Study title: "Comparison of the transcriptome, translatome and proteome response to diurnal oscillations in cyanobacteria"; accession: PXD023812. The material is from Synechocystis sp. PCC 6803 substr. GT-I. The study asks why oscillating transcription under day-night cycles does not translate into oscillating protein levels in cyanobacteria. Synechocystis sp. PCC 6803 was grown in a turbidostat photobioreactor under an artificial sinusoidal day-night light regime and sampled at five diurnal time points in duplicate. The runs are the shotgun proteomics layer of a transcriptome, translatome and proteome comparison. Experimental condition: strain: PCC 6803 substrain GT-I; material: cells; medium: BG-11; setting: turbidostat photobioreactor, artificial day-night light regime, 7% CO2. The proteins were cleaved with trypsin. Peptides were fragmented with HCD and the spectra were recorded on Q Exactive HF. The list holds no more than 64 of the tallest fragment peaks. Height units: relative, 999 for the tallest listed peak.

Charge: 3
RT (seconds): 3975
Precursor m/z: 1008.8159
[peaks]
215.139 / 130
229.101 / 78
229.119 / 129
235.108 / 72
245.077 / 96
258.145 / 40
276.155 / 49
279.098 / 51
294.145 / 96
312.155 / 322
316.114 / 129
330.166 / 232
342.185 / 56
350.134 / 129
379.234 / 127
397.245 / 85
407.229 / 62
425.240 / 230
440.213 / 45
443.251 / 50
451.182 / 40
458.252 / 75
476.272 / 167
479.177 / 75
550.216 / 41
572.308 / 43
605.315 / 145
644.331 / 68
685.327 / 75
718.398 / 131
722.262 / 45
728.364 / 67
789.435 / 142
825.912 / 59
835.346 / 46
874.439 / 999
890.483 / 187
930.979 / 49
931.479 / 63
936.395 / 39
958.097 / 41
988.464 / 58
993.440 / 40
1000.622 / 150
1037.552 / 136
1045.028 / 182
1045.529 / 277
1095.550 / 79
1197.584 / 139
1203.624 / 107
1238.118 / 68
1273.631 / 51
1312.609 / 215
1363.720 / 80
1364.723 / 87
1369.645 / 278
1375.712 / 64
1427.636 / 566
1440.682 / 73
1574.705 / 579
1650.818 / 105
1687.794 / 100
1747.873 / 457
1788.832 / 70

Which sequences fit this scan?
#1 AYDEAN(deam)GITPMLPPLAPFHSQEWPWR: 0.95

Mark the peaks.
| m/z | ion |
|---|---|
| 458.252 | y(3) |
| 644.331 | y(4) |
| 988.464 | y(7) |
| 1369.645 | y(10) |
| 685.327 | y(10)^2 |
| 1440.682 | y(11) |
| 1650.818 | y(13) |
| 825.912 | y(13)^2 |
| 1747.873 | y(14) |
| 874.439 | y(14)^2 |
| 930.979 | y(15)^2 |
| 1045.028 | y(17)^2 |
| 1095.550 | y(18)^2 |
| 1238.118 | y(21)^2 |
| 1273.631 | y(22)^2 |
| 235.108 | b(2) |
| 350.134 | b(3) |
| 479.177 | b(4) |
| 550.216 | b(5) |
| 722.262 | b(7) |
| 835.346 | b(8) |
| 936.395 | b(9) |
| 451.182 | a(4) |
| 316.114 | DEA internal |
| 342.185 | PML internal |
| 379.234 | PPLA internal |
| 931.479 | y(15)^2+i |
| 1045.529 | y(17)^2+i |